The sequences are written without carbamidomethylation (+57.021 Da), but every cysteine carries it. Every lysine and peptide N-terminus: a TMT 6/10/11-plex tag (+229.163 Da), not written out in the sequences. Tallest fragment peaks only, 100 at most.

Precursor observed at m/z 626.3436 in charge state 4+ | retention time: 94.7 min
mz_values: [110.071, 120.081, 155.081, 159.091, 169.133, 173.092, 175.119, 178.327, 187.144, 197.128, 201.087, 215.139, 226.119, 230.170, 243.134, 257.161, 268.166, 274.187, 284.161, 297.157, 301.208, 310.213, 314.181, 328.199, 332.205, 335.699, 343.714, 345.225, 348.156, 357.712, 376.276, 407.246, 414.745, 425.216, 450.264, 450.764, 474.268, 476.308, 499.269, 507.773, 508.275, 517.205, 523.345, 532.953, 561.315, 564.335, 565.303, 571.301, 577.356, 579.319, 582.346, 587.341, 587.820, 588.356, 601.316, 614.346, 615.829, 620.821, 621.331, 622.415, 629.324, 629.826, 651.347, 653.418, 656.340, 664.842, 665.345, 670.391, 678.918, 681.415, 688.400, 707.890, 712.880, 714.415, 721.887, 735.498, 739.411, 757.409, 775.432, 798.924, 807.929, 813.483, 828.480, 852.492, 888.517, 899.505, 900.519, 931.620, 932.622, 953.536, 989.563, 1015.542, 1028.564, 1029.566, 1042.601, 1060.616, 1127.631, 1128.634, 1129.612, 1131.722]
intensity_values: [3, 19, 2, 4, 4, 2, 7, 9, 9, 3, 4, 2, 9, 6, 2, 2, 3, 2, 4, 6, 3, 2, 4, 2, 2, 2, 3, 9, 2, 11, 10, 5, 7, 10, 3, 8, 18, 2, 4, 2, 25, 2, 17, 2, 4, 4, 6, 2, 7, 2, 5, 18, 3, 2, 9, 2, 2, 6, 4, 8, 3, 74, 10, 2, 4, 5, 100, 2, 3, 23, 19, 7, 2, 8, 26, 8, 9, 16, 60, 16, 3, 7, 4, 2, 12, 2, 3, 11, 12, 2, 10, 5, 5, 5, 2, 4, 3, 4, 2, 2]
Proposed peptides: {"FVTHVSDWGALATISTLEAVR": 0.99}
Modified residues: only the fixed ones | Chemical formula: C111[13C]4H181N28[15N]O33 | Monoisotopic mass: 2501.3481 Da | Mass error: -1.1 ppm | Intensity explained: 66% | Cleavages seen: 18 of 20 | Residues whose order the peaks leave open: F1-V2, T16-L17
Marked peaks: imm(H) at 110.07, imm(F) at 120.08, internal AT-H2O at 155.08, imm(W) at 159.09, internal AT at 173.09, y1 at 175.12, internal TI-CO at 187.14, internal TI-H2O at 197.13, internal EA at 201.09, internal TI at 215.14, intact tag at 230.17, internal LE at 243.13, y2-NH3 at 257.16, y2 at 274.19, y3-NH3 at 328.20, y6-H2O 2+ at 335.70, y3 at 345.23, b4 2+ at 357.71, b5 2+ at 407.25, internal THVS at 425.22, b6 2+ at 450.76, y4 at 474.27, b2 at 476.31, b7-H2O 2+ at 499.27, b7 2+ at 508.28, b3 at 577.36, b8 2+ at 601.32, y12-NH3 2+ at 614.35, b9-H2O 2+ at 620.82, b9 2+ at 629.83, b10-H2O 2+ at 656.34, b10 2+ at 665.35, y6-H2O at 670.39, y6 at 688.40, b11-H2O 2+ at 712.88, b4 at 714.42, b11 2+ at 721.89, b12 2+ at 757.41, y7 at 775.43, b13-H2O 2+ at 798.92, b13 2+ at 807.93, b5 at 813.48, y8 at 888.52, b6 at 900.52, y9 at 989.56, b7 at 1015.54, y10-H2O at 1042.60

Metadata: Source organism: Homo sapiens. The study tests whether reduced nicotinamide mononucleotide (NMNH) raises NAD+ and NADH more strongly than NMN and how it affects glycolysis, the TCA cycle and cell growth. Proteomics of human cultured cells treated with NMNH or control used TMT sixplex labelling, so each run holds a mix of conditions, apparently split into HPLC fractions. Sample conditions: material: cultured cells. The proteins underwent trypsin digestion. Fragmentation by HCD; spectra measured on Orbitrap Fusion Lumos.